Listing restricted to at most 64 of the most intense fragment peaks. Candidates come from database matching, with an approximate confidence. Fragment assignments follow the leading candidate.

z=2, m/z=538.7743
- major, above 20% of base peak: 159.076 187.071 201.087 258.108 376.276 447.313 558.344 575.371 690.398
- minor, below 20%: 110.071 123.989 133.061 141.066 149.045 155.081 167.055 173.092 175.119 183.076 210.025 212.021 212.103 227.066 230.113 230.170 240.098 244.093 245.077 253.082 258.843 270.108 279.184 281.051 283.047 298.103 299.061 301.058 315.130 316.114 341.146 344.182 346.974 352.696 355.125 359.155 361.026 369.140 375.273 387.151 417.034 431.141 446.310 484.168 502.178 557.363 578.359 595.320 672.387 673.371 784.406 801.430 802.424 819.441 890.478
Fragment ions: 376.276 (y1 +K[+229.1629]), 447.313 (y2 +A), 575.371 (y3 +Q), 690.398 (y4 +D), 819.441 (y5 +E), 890.478 (y6 +A), 187.071 (b2 +AD), 258.108 (b3 +A), 387.151 (b4 +E), 502.178 (b5 +D), 557.363 (y3-H2O), 558.344 (y3-NH3), 672.387 (y4-H2O), 673.371 (y4-NH3), 801.430 (y5-H2O), 240.098 (b3-H2O), 369.140 (b4-H2O), 484.168 (b5-H2O), 159.076 (a2), 230.113 (a3), 359.155 (a4), 173.092 (internal-AE-CO), 183.076 (internal-AE-H2O), 201.087 (internal-AE), 227.066 (internal-ED-H2O), 244.093 (internal-DQ), 245.077 (internal-ED), 298.103 (internal-DAE-H2O), 315.130 (internal-DQA), 316.114 (internal-DAE), 431.141 (internal-DAED), 230.170 (intact tag)
Leading candidate: ADAEDQAK[+229.1629]
Est. probability: 99%
Mods: a TMT 6/10/11-plex tag on K8; Formula: C41[13C]4H74N11[15N]O18; Error: -0.8 ppm; Matched intensity: 77%; Bond coverage: 6 of 7; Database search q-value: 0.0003; From protein: Na(+)/dicarboxylate cotransporter 3 (Slc13a3, Q91Y63); Organism: Mus musculus; Precursor neutral mass: 1075.534 Da

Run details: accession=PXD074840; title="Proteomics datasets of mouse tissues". Biological source: Mus musculus. Digestion of the proteins employed trypsin. Instrument = Orbitrap Exploris 240; fragmentation = HCD.